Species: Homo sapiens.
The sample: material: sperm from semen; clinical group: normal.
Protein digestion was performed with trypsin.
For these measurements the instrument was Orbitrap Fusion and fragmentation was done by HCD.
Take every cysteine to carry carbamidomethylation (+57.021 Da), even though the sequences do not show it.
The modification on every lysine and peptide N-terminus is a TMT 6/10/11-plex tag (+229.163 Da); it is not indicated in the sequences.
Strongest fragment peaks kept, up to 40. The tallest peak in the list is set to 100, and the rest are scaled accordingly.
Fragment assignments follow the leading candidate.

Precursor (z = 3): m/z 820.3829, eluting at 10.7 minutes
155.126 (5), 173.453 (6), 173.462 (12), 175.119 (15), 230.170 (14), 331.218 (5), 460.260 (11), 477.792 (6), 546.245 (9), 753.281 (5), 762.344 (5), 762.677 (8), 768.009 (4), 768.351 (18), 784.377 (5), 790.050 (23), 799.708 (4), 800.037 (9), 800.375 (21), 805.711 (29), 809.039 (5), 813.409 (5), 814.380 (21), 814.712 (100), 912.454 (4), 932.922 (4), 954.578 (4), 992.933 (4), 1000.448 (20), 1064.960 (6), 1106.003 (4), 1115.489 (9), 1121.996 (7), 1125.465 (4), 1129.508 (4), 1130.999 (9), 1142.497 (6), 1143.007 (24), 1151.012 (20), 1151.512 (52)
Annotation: -
Plausible peptides: no peptide assigned
Observed mass: 2458.127 Da